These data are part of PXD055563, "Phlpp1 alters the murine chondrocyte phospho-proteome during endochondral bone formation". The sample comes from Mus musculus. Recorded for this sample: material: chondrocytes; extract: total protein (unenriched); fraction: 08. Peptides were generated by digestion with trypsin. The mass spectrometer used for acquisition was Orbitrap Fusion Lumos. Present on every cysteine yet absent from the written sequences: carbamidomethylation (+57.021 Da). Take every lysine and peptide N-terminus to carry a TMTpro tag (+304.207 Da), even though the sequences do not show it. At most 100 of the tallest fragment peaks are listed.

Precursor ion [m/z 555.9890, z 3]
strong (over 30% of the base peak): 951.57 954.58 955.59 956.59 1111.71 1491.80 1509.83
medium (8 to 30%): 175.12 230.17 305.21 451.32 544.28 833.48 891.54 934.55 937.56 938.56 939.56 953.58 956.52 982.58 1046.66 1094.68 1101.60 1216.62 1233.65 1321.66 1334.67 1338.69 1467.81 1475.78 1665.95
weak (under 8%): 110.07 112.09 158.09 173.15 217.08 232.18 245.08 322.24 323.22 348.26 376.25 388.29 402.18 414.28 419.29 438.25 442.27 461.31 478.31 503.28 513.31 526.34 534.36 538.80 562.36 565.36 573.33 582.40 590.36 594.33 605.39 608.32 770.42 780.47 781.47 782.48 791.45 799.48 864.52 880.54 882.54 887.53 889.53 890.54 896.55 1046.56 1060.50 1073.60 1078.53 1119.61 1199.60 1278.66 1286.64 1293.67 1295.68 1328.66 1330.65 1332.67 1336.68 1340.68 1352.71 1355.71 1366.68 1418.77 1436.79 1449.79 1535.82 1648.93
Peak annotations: 112.09: R-NH3 immonium, 305.21: cleaved tag, 438.25: b4(2+), 451.32: y1, 461.31: b1, 538.80: y6(2+), 562.36: a2, 565.36: y2, 573.33: b2-NH3, 590.36: b2, 594.33: y7-H2O(2+), 608.32: b7(2+), 791.45: y4, 833.48: precursor(2+), 1073.60: a6, 1101.60: b6, 1665.95: precursor
Putative peptide: REERPENK
Posterior probability: 0.90
Could also be: n/a
Modified residues: only the fixed ones | Elemental formula: C58[13C]14H122N18[15N]4O22 | Calculated mass: 1664.9455 Da | Share of listed intensity explained: 9% | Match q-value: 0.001 | Protein's organism: Mus musculus | Observed mass: 1664.945 Da | Stretches of unproven order: E3-R4, P5-E6